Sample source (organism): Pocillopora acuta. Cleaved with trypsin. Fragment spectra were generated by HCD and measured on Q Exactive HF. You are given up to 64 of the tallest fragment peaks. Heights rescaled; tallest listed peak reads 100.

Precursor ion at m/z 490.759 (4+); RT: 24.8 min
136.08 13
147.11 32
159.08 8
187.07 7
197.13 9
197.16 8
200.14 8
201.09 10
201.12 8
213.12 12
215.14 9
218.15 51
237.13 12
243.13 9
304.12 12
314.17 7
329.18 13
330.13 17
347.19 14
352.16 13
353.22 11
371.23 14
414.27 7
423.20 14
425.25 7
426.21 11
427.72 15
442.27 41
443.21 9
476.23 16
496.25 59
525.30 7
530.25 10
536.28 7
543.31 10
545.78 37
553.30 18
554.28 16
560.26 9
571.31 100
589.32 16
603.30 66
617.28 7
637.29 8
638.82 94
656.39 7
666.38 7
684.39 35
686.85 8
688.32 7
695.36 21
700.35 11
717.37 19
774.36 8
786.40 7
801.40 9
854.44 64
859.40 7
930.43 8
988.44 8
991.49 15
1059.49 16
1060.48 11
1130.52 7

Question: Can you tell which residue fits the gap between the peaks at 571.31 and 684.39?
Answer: Gap: 113.08 | Match: leucine or isoleucine (L/I) | Residue mass: 113.08

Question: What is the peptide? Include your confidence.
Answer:
* KLEAELADVHHQLEEAK, probability 0.99

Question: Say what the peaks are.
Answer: y_1 at 147.11 | y_2 at 218.15 | y_3 at 347.19 | y_4 at 476.23 | y_5 at 589.32 | y_6 at 717.37 | y_7 at 854.44 | y_7^2 at 427.72 | y_8 at 991.49 | y_8^2 at 496.25 | y_9^2 at 545.78 | y_10^2 at 603.30 | y_11^2 at 638.82 | y_11^3 at 426.21 | y_12^2 at 695.36 | b_3 at 371.23 | b_4 at 442.27 | b_5 at 571.31 | b_6 at 684.39 | y_2-H2O at 200.14 | y_2-NH3 at 201.12 | y_3-H2O at 329.18 | y_6-NH3 at 700.35 | y_12-NH3^2 at 686.85 | b_3-H2O at 353.22 | b_4-NH3^2 at 213.12 | b_5-H2O at 553.30 | b_5-NH3 at 554.28 | b_6-H2O at 666.38 | a_4 at 414.27 | a_5 at 543.31 | int AD-CO at 159.08 | int AD at 187.07 | int EA at 201.09 | int LE-CO at 215.14 | int VH at 237.13 | int LE at 243.13 | int LEA at 314.17 | int EAE at 330.13 | int DVH at 352.16 | int ADVH at 423.20 | int LEAE at 443.21

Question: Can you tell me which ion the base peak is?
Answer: That peak, m/z 571.31, is b_5: the first 5 residues (KLEAE), charge 1+.